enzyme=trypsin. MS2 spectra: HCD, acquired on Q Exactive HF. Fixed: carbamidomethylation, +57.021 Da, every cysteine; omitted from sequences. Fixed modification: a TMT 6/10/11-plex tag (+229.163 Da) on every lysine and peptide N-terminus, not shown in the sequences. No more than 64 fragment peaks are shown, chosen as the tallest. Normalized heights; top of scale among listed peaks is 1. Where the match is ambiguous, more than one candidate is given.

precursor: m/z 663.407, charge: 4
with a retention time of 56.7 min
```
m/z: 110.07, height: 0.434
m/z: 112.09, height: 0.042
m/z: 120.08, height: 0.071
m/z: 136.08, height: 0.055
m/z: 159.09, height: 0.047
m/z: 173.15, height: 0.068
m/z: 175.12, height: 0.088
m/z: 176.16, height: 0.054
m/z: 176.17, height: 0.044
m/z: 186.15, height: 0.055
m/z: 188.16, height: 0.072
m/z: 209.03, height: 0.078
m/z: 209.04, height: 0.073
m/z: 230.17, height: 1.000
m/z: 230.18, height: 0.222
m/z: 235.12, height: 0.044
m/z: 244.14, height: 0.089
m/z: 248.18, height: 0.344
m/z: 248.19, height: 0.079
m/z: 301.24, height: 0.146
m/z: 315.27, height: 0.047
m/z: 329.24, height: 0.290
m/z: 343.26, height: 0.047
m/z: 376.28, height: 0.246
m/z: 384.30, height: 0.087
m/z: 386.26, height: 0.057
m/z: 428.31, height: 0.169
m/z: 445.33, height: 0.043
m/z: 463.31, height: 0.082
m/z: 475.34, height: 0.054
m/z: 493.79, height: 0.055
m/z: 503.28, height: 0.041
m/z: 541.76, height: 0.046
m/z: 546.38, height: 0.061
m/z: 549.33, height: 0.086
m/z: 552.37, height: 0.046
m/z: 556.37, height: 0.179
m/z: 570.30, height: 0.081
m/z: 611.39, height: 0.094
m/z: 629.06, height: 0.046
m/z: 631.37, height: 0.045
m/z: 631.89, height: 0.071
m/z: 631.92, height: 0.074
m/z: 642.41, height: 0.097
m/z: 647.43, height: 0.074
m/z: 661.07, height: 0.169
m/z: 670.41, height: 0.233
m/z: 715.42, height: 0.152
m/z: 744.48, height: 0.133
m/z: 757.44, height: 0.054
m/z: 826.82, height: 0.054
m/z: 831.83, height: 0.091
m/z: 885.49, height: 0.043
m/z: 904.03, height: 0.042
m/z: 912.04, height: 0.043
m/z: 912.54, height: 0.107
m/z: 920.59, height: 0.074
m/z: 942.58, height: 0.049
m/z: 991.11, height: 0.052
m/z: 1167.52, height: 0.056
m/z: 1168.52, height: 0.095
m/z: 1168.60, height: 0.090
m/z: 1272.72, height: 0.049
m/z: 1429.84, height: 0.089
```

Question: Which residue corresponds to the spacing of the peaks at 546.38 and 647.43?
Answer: The spacing of 101.05 matches threonine (T), whose residue mass is 101.05.

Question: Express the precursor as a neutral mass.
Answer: Take the m/z, subtract 1.00728, multiply what remains by 4, and you get 2649.599 Da.

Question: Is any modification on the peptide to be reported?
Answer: No, nothing to report.

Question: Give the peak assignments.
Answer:
| m/z | ion |
|---|---|
| 112.09 | Imm-R-NH3 |
| 230.17 | cleaved tag |
| 301.24 | a1+ |
| 329.24 | b1+ |
| 376.28 | y1+ |
| 428.31 | b2+ |
| 475.34 | y2+ |
| 546.38 | y3+ |
| 552.37 | internal PPK |
| 556.37 | b3+ |
| 611.39 | b7++ |
| 642.41 | a4+ |
| 647.43 | y4+ |
| 661.07 | y14+++ |
| 670.41 | b4+ |
| 715.42 | y11++ |
| 744.48 | y5+ |
| 942.58 | y13++ |
| 991.11 | y14++ |
| 1429.84 | y11+ |

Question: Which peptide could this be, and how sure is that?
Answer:
#1 VVQNPPKPVMTTRPTAVK [99%]

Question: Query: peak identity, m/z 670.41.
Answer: The ion b4+ accounts for m/z 670.41: the first 4 residues (VVQN), charge 1+.